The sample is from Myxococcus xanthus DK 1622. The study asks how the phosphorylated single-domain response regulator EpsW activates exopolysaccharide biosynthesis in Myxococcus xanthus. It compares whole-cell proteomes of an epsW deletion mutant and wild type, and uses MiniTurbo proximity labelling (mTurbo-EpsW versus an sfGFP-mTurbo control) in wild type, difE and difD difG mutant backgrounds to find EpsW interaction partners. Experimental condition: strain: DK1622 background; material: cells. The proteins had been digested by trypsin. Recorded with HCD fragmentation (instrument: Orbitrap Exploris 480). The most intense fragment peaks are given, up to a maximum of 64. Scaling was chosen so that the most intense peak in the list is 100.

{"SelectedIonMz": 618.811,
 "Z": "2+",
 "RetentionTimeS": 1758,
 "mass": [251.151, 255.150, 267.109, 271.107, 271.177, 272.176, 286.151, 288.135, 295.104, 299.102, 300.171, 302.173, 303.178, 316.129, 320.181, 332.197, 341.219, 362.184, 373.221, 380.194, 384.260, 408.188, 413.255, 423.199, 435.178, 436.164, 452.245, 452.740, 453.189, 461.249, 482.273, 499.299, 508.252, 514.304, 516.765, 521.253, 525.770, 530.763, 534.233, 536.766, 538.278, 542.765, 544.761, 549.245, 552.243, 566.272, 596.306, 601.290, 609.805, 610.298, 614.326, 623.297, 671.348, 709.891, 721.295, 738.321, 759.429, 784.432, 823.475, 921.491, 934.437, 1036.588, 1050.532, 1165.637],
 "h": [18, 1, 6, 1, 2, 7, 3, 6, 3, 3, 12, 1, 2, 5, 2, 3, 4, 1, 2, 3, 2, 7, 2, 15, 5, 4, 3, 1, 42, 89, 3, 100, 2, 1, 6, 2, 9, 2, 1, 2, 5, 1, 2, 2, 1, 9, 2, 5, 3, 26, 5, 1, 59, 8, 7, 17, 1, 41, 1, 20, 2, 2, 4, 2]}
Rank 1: WEHLGDPVQR
Est. probability: 99%
Elemental formula: C55H81N17O16
Explained intensity: 83%
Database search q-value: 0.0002
From protein: Tetratricopeptide repeat protein (MXAN_3218, Q1D7F6)
Residues: 164-173
Organism: Myxococcus xanthus
Precursor neutral mass: 1235.607 Da
Specificity: one end was not made by the enzyme
Fragment annotation:
303.18: y2 +QR
499.30: y4 +PV
614.33: y5 +D
671.35: y6 +G
784.43: y7 +L
921.49: y8 +H
461.25: y8^2
1050.53: y9 +E
525.77: y9^2
316.13: b2 +WE
453.19: b3 +H
566.27: b4 +L
623.30: b5 +G
738.32: b6 +D
934.44: b8 +PV
286.15: y2-NH3
482.27: y4-NH3
452.25: y8-H2O^2
452.74: y8-NH3^2
516.77: y9-H2O^2
435.18: b3-H2O
288.14: a2
538.28: a4
609.81: prec-H2O^2
610.30: prec-NH3^2
251.15: int HL
267.11: int EH
362.18: int EHL-H2O
380.19: int EHL
423.20: int HLGD